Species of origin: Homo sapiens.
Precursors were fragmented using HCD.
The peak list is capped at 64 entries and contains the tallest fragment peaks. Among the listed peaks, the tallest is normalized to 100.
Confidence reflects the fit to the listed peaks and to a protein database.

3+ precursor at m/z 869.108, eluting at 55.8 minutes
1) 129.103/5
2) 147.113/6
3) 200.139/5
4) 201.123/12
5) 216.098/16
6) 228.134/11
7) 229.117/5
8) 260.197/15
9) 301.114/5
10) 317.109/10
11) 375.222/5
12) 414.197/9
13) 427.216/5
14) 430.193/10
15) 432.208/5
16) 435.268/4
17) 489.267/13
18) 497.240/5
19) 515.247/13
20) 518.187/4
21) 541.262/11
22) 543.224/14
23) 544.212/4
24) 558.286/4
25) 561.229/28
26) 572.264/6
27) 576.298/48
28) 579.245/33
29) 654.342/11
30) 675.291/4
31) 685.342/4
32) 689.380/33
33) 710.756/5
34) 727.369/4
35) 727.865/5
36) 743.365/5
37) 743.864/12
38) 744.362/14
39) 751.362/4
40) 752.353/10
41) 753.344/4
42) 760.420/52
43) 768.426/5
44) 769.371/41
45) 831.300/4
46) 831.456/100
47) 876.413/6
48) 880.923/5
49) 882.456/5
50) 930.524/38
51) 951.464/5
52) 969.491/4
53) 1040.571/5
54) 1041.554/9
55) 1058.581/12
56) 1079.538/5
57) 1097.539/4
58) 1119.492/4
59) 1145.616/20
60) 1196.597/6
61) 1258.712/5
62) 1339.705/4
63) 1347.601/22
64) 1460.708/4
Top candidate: SSGSLM(ox)PSLENLDLSQVAAISNDLK (confidence 0.99)
Modified residues: oxidation on M6
Molecular formula: C109H185N29O42S
Monoisotopic mass: 2604.2953 Da
Share of listed intensity explained: 75%
Bond coverage: 16 of 24
Source protein: Neurofilament light polypeptide (NEFL, P07196)
Species: Homo sapiens
Measured neutral mass: 2604.302 Da
Residues whose order the peaks leave open: S1-L5, P7-L9, E10-N11, L12-D13
Assigned peaks: [(831.456, "y8"), (760.420, "y7"), (576.298, "y5"), (930.524, "y9"), (579.245, "b6"), (689.380, "y6"), (561.229, "b6-H2O"), (1347.601, "b13"), (1145.616, "y11"), (216.098, "int(SQ)"), (260.197, "y2"), (515.247, "b6-CH4SO"), (489.267, "y4"), (201.123, "int(SL)"), (1058.581, "y10"), (228.134, "int(NL)"), (541.262, "int(PSLEN)"), (654.342, "int(PSLENL)"), (430.193, "int(ISND)"), (317.109, "int(SND)"), (414.197, "b5-H2O"), (1041.554, "y10-NH3"), (147.113, "y1"), (876.413, "b9"), (301.114, "b4-H2O"), (229.117, "int(LD)"), (129.103, "y1-H2O"), (432.208, "b5"), (1040.571, "y10-H2O"), (200.139, "int(NL-CO)"), (1258.712, "y12"), (427.216, "int(PSLE)"), (375.222, "y3"), (1119.492, "b11"), (558.286, "y5-H2O")]